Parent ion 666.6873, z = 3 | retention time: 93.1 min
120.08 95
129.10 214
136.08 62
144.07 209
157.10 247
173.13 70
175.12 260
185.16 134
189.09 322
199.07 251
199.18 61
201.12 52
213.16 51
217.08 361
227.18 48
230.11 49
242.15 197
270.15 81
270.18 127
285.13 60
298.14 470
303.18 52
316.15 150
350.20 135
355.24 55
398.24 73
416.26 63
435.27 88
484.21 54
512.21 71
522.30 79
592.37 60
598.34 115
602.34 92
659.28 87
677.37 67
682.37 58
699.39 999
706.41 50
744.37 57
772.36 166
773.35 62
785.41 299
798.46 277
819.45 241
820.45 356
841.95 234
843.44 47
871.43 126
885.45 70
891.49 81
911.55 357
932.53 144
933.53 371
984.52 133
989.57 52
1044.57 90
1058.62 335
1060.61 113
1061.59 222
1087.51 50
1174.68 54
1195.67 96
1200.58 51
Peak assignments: Imm-F (120.08), y1 (175.12), internal VSE-H2O (298.14), y2 (303.18), internal VSE (316.15), y5^2 (350.20), y3 (416.26), y9^2 (598.34), y4 (602.34), y11^2 (677.37), y5-NH3 (682.37), y5 (699.39), y13^2 (785.41), y6 (798.46), y7 (911.55), y8 (1058.62), b10 (1087.51), y9 (1195.67), b11 (1200.58)
Sequence: ETVVSEGTHFLVPWLQR
P(correct): 99%
Elemental formula: C92H140N24O26 | Theoretical neutral mass: 1997.0371 Da | Error: +1.5 ppm | Cleavages seen: 11 of 16 | Protein match: Prohibitin (PHB1, A0ABP0DTD7) | Observed mass: 1997.040 Da | Stretches of unproven order: E1-V4, S5-E6, G7-T8

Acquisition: The sample comes from Sporothrix sp. The proteins were cleaved with trypsin. Note that the data were acquired on Orbitrap Exploris 480 with HCD fragmentation.